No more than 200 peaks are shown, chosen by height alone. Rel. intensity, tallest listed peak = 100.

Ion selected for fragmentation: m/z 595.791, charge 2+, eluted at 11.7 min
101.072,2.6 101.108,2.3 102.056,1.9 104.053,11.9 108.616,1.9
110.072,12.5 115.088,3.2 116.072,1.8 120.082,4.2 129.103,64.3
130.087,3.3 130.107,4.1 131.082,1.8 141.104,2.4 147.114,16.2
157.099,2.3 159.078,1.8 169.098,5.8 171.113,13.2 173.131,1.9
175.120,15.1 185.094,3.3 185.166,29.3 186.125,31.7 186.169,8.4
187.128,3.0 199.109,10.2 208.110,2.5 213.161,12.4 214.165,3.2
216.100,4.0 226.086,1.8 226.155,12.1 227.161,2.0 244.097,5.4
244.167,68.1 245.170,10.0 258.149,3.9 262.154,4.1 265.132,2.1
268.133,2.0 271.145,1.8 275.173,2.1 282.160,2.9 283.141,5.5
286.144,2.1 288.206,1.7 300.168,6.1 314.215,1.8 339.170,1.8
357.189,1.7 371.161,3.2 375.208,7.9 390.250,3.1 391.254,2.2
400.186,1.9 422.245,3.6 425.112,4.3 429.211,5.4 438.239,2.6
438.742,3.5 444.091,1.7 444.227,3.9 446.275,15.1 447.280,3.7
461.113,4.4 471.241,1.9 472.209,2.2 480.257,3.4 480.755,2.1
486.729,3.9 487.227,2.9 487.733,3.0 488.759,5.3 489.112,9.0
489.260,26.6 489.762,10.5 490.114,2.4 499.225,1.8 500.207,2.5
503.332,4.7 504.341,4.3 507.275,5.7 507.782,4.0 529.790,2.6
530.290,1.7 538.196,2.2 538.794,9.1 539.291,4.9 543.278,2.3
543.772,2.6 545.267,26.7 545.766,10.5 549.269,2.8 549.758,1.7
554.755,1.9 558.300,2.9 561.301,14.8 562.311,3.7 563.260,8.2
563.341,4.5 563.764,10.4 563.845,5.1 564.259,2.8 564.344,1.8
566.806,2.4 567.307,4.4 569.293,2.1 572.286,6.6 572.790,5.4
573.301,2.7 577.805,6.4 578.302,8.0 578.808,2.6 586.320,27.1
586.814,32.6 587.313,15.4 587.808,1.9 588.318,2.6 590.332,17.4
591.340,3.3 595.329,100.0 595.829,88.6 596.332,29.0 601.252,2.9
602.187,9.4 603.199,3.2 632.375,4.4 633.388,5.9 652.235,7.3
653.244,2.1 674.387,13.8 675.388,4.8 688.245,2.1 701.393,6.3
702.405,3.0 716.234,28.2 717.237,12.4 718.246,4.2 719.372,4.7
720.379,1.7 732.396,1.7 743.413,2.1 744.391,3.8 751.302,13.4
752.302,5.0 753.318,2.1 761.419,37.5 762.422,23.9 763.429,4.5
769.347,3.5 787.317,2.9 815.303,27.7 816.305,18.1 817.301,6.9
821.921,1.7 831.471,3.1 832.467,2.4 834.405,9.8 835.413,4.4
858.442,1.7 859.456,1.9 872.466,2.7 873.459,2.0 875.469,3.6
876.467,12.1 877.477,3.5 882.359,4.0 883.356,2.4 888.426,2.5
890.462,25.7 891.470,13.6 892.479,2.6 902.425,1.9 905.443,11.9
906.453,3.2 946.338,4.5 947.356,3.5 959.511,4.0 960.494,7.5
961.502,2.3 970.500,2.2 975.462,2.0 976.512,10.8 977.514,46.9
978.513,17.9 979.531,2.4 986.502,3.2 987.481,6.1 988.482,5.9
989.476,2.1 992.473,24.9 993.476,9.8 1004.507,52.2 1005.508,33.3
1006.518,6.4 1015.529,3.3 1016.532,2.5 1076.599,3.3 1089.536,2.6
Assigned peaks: imm(Q) = 101.07 | imm(K) = 101.11 | imm(E) = 102.06 | imm(F) = 120.08 | y1-H2O = 129.10 | y1-NH3 = 130.09 | y1-H2O+i = 130.11 | y1 = 147.11 | a2 = 171.11 | b2 = 199.11 | a3 = 258.15 | b3-H2O = 268.13 | y2 = 275.17 | b3 = 286.14 | b4-H2O = 339.17 | y3 = 422.25 | b5 = 472.21 | y10²⁺ = 545.27 | y10²⁺+i = 545.77 | y5-NH3 = 573.30 | y5 = 590.33 | y5+i = 591.34 | b6 = 601.25 | y6 = 719.37 | y6+i = 720.38 | b8 = 769.35 | y7 = 834.41 | y7+i = 835.41 | y8 = 905.44 | y8+i = 906.45 | y9 = 992.47 | y9+i = 993.48 | y10 = 1089.54
Putative peptide: TPSADEPAFQK
Match probability: 90%
Modified residues: none | Formula: C52H79N13O19 | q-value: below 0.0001 | Protein's organism: Acididesulfobacillus acetoxydans

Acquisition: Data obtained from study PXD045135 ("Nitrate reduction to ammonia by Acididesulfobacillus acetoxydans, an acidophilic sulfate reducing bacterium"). This sample is of Acididesulfobacillus acetoxydans origin. Conditions of this sample: strain: DSM 29876; material: cells; medium: anoxic basal medium with glycerol and yeast extract; time: mid-exponential phase; treatment: sulfate as electron acceptor (20 mM sulfate). Digestion of the proteins employed trypsin. Recorded with HCD fragmentation (instrument: Orbitrap Exploris 480).